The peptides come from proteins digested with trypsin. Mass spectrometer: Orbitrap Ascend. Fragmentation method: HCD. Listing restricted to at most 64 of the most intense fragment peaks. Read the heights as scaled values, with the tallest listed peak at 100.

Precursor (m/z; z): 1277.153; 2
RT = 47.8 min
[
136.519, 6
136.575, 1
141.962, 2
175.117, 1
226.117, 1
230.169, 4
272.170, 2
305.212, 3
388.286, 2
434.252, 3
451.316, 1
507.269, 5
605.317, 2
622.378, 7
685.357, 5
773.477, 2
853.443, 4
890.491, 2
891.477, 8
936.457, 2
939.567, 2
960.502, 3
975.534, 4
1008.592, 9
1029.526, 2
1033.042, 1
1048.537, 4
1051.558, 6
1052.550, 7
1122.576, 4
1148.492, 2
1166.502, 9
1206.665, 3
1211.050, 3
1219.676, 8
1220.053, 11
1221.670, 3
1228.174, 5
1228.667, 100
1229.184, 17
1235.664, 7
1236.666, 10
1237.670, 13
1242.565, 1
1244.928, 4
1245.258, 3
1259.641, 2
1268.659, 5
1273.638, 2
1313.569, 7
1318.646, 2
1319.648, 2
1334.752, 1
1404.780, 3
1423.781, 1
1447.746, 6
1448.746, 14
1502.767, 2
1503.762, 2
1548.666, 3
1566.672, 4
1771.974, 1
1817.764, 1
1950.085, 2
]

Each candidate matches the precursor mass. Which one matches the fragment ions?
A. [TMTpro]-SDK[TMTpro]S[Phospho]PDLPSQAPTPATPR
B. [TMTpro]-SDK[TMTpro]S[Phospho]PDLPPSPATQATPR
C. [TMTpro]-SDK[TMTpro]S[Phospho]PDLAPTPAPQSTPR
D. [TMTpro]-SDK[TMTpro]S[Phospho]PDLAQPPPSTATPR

[TMTpro]-SDK[TMTpro]S[Phospho]PDLAPTPAPQSTPR (C).

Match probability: 0.99
Fragment annotation: 175.117 y1 | 272.170 y2 | 305.212 cleaved tag | 507.269 b2 | 685.357 y6 | 853.443 y8 | 939.567 b3 | 1008.592 b4-H3PO4 | 1051.558 y10 | 1122.576 y11 | 1228.174 parent-H3PO4^2 | 1235.664 y12 | 1236.666 y12 M+1 | 1237.670 y12 M+2 | 1318.646 b6 | 1319.648 b6 M+1 | 1404.780 b8-H3PO4 | 1447.746 y14 | 1502.767 b8 | 1503.762 b8 M+1